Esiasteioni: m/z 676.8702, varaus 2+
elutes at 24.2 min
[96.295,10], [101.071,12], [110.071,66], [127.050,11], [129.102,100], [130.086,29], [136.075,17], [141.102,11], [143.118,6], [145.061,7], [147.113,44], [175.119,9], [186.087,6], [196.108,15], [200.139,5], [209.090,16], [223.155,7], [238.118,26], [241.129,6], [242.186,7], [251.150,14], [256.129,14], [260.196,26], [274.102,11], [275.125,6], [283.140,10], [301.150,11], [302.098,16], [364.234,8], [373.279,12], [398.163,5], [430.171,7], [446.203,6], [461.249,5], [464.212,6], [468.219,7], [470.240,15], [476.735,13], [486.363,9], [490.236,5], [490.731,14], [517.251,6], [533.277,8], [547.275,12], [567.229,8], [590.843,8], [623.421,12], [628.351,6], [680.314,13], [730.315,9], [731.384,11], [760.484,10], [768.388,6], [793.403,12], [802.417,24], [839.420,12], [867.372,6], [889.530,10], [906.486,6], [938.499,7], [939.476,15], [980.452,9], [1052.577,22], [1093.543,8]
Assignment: [Carbamidomethyl]-DKYEHHLLLK
ID confidence: favoured, 75%
Could also be: D[Carbamidomethyl]KYEHHLLLK (outside chance, 10%); none of these (outside chance, 15%)
Localization is not certain.
Organism: Escherichia coli | Measured neutral mass: 1351.726 Da
Identified fragments (top candidate):
[96.295,10] "?", [101.071,12] "?", [110.071,66] "imm H", [127.050,11] "?", [129.102,100] "y1-H2O", [130.086,29] "y1-NH3", [136.075,17] "imm Y", [141.102,11] "?", [143.118,6] "?", [145.061,7] "a1", [147.113,44] "y1", [175.119,9] "?", [186.087,6] "?", [196.108,15] "?", [200.139,5] "?", [209.090,16] "?", [223.155,7] "internal HL-CO", [238.118,26] "?", [241.129,6] "?", [242.186,7] "y2-H2O", [251.150,14] "internal HL", [256.129,14] "?", [260.196,26] "y2", [274.102,11] "?", [275.125,6] "internal HH", [283.140,10] "b2-H2O", [301.150,11] "b2", [302.098,16] "?", [364.234,8] "internal HLL", [373.279,12] "y3", [398.163,5] "?", [430.171,7] "internal YEH", [446.203,6] "b3-H2O", [461.249,5] "?", [464.212,6] "b3", [468.219,7] "?", [470.240,15] "?", [476.735,13] "?", [486.363,9] "y4", [490.236,5] "?", [490.731,14] "b7++", [517.251,6] "internal EHHL", [533.277,8] "?", [547.275,12] "b8++", [567.229,8] "internal YEHH", [590.843,8] "y9++", [623.421,12] "y5", [628.351,6] "?", [680.314,13] "?", [730.315,9] "b5", [731.384,11] "?", [760.484,10] "y6", [768.388,6] "?", [793.403,12] "?", [802.417,24] "?", [839.420,12] "?", [867.372,6] "b6", [889.530,10] "y7", [906.486,6] "?", [938.499,7] "?", [939.476,15] "?", [980.452,9] "b7", [1052.577,22] "y8", [1093.543,8] "b8"

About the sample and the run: The sample originates from Escherichia coli. Cleavage enzyme: trypsin. The mass spectrometer used was Q Exactive, with HCD as the fragmentation method.